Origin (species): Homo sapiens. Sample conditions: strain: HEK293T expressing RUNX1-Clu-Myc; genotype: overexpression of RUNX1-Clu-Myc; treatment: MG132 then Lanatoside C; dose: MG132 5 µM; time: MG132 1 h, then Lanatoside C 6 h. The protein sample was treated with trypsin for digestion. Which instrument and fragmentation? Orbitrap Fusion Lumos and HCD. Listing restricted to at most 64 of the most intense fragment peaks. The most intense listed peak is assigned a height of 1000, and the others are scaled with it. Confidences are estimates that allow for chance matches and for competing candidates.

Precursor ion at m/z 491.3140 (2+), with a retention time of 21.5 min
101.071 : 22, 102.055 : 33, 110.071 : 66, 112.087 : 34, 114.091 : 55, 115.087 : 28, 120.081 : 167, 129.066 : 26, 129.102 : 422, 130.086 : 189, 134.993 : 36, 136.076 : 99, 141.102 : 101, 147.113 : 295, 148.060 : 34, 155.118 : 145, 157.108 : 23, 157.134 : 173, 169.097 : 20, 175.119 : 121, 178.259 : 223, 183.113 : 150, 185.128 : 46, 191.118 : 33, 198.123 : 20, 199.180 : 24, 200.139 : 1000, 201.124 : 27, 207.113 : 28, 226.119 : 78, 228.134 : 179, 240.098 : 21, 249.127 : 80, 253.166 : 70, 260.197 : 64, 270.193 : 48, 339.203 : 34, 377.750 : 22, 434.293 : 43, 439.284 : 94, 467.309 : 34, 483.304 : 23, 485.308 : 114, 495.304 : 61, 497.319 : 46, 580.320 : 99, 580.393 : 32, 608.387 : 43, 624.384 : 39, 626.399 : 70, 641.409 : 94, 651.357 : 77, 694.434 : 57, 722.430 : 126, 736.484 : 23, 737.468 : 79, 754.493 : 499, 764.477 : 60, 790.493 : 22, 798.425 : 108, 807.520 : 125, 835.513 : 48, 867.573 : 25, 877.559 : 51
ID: NIIRPQLK
Assignment confidence: very high
PTMs: none; Formula: C44H80N14O11; Monoisotopic mass: 980.6131 Da; Bond coverage: 6 of 7; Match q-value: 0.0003; Source protein: Exosome complex component 10 (EXOSC10, Q01780); Protein's organism: Homo sapiens; Residues the ladder does not order: P5-Q6
Fragment assignments: 101.07 = Imm-Q, 112.09 = Imm-R-NH3, 129.10 = y_1-H2O, 130.09 = y_1-NH3, 147.11 = y_1, 198.12 = PQ-CO internal, 200.14 = a_2, 226.12 = PQ internal, 228.13 = b_2, 260.20 = y_2, 270.19 = IR internal, 339.20 = PQL internal, 377.75 = y_6++, 434.29 = y_7++, 485.31 = y_4, 495.30 = IRPQ internal, 497.32 = b_4, 624.38 = y_5-NH3, 641.41 = y_5, 694.43 = a_6, 722.43 = b_6, 737.47 = y_6-NH3, 754.49 = y_6, 807.52 = a_7, 835.51 = b_7, 867.57 = y_7